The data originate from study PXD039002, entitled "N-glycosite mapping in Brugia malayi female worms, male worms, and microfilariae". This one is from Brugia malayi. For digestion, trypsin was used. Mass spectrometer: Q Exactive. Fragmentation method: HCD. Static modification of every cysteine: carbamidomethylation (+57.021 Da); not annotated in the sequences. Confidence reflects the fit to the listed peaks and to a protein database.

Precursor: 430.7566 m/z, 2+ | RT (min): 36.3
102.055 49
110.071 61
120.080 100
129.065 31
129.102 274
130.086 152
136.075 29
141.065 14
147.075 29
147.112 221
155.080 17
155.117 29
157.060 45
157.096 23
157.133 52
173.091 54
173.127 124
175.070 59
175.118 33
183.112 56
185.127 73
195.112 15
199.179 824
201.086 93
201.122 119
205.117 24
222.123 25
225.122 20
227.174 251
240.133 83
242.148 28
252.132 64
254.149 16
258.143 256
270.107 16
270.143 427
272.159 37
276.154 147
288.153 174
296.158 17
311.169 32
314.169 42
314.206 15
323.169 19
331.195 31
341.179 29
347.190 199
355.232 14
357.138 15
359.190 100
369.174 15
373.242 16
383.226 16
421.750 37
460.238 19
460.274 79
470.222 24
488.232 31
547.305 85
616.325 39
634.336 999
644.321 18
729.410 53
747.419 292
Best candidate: ILSSLAEK
Chance of being right: 0.99
Organism: Brugia malayi
Measured neutral mass: 859.499 Da
Residues the ladder does not order: none
Fragment annotation: 147.112 y1, 276.154 y2, 347.190 y3, 460.274 y4, 547.305 y5, 634.336 y6, 747.419 y7, 227.174 b2, 314.206 b3, 129.102 y1-H2O, 130.086 y1-NH3, 258.143 y2-H2O, 616.325 y6-H2O, 729.410 y7-H2O, 383.226 b4-H2O, 199.179 a2, 421.750 p-H2O++, 147.075 internal SS-CO, 157.060 internal SS-H2O, 157.133 internal LA-CO, 173.091 internal AE-CO, 173.127 internal LS-CO, 175.070 internal SS, 183.112 internal LS-H2O, 185.127 internal LA, 201.086 internal AE, 201.122 internal LS, 254.149 internal SLA-H2O, 270.143 internal LSS-H2O, 272.159 internal SLA, 288.153 internal LSS, 296.158 internal LAE-H2O, 314.169 internal LAE, 359.190 internal SSLA, 102.055 Imm-E